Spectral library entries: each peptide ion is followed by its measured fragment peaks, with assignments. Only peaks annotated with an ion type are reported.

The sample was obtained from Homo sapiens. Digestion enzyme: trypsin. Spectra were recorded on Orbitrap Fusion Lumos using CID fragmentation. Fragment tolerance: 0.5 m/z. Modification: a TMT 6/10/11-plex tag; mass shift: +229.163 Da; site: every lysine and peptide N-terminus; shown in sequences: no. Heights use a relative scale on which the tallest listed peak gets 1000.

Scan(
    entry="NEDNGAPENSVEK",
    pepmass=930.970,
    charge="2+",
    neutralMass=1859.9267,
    data=[
    (344.1, 55, "b1"),
    (376.1, 161, "y1"),
    (473.0, 76, "b2"),
    (505.1, 84, "y2"),
    (588.1, 491, "b3"),
    (589.1, 255, "b3 isotope"),
    (691.2, 80, "y4"),
    (692.2, 39, "y4 isotope"),
    (702.1, 114, "b4"),
    (703.1, 36, "b4 isotope"),
    (759.2, 124, "b5"),
    (802.2, 119, "a6"),
    (805.2, 133, "y5"),
    (813.1, 35, "b6-17"),
    (830.2, 420, "b6"),
    (922.9, 1000, "parent-17^2+"),
    (1031.3, 391, "y7"),
    (1056.2, 54, "b8"),
    (1170.2, 36, "b9"),
    (1240.3, 37, "b10-17"),
    (1257.3, 45, "b10"),
    (1273.4, 171, "y10"),
    (1388.4, 41, "y11"),
    (1485.5, 34, "b12")
]
)
Confidence in the match: almost certain, 99%

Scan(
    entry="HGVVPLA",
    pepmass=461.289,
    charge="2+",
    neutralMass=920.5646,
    data=[
    (300.1, 596, "y3"),
    (311.8, 30, "b4^2+"),
    (360.1, 163, "b5^2+"),
    (399.1, 54, "y4"),
    (416.7, 302, "b6^2+"),
    (452.2, 64, "parent-18^2+"),
    (523.1, 68, "b3"),
    (524.1, 11, "b3 isotope"),
    (622.2, 1000, "b4"),
    (623.2, 127, "b4 isotope")
]
)
Confidence in the match: almost certain, 98%

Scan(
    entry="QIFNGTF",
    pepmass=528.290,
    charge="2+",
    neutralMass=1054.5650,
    data=[
    (471.1, 39, "b2"),
    (519.3, 1000, "parent-18^2+"),
    (618.2, 50, "b3"),
    (732.3, 29, "b4"),
    (789.4, 30, "b5"),
    (890.3, 105, "b6"),
    (891.4, 29, "b6 isotope")
]
)
Confidence in the match: almost certain, 99%